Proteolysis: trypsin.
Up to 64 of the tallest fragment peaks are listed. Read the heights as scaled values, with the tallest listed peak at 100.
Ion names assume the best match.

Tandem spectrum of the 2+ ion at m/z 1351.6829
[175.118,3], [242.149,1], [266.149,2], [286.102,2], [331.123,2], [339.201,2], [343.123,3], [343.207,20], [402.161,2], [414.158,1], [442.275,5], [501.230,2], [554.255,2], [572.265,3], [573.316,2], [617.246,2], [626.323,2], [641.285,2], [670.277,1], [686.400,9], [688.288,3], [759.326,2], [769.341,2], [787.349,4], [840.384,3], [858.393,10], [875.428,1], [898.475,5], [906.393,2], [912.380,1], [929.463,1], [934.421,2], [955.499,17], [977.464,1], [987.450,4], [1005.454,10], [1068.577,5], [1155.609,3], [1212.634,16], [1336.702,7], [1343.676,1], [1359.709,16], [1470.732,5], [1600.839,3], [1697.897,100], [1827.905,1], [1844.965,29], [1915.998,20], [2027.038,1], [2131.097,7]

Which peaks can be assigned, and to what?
[(175.118, "y1"), (242.149, "b3"), (331.123, "ASGD internal"), (339.201, "PLQ internal"), (343.207, "y3"), (402.161, "DASQ internal"), (442.275, "y4"), (501.230, "b6"), (554.255, "b7-H2O"), (572.265, "b7"), (573.316, "y5"), (641.285, "b8-H2O"), (686.400, "y6"), (769.341, "b9-H2O"), (787.349, "b9"), (840.384, "b10-H2O"), (858.393, "b10"), (898.475, "y8"), (955.499, "y9"), (977.464, "a11"), (987.450, "b11-H2O"), (1005.454, "b11"), (1068.577, "y10"), (1155.609, "y11"), (1212.634, "y12"), (1359.709, "y13"), (1470.732, "y14-NH3"), (1600.839, "y15"), (1697.897, "y16"), (1844.965, "y17"), (1915.998, "y18"), (2027.038, "y19-NH3"), (2131.097, "y20")]

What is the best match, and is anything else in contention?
{"VAASGDASQAFPLQFGSLGPDLMVPAR": "99%"}

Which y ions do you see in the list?
y1, y3, y4, y5, y6, y8, y9, y10, y11, y12, y13, y15, y16, y17, y18 and y20.

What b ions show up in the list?
b3, b6, b7, b9, b10 and b11.